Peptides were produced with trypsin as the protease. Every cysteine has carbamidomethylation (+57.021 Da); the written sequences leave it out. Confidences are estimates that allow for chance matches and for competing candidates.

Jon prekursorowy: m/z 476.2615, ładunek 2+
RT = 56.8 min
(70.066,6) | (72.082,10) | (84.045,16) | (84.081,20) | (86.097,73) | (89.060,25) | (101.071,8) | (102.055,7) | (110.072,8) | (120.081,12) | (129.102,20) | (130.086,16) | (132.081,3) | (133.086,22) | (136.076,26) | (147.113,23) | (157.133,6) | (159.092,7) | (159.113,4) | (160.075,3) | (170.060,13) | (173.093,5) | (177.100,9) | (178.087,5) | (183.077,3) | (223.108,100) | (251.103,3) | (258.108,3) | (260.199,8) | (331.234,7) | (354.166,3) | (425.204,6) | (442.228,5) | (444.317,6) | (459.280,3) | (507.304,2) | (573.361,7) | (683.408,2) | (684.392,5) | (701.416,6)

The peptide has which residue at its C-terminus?
Lysine, symbol K.

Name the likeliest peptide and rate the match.
SYQELALK
Assignment confidence: 0.99

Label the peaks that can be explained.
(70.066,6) unassigned | (72.082,10) unassigned | (84.045,16) immonium E-H2O | (84.081,20) immonium K-NH3 | (86.097,73) immonium L/I | (89.060,25) unassigned | (101.071,8) immonium Q | (102.055,7) immonium E | (110.072,8) unassigned | (120.081,12) unassigned | (129.102,20) y(1)-H2O | (130.086,16) y(1)-NH3 | (132.081,3) unassigned | (133.086,22) unassigned | (136.076,26) immonium Y | (147.113,23) y(1) | (157.133,6) unassigned | (159.092,7) unassigned | (159.113,4) unassigned | (160.075,3) unassigned | (170.060,13) unassigned | (173.093,5) unassigned | (177.100,9) unassigned | (178.087,5) unassigned | (183.077,3) unassigned | (223.108,100) a(2) | (251.103,3) b(2) | (258.108,3) QE internal | (260.199,8) y(2) | (331.234,7) y(3) | (354.166,3) unassigned | (425.204,6) unassigned | (442.228,5) QELA internal | (444.317,6) y(4) | (459.280,3) unassigned | (507.304,2) unassigned | (573.361,7) y(5) | (683.408,2) y(6)-H2O | (684.392,5) y(6)-NH3 | (701.416,6) y(6)

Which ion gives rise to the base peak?
The annotation at m/z 223.108 is a(2), which stands for the first 2 residues (SY), charge 1+, minus CO.

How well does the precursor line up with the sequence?
The mass error is +1.2 ppm, as the calculated m/z is 476.2609.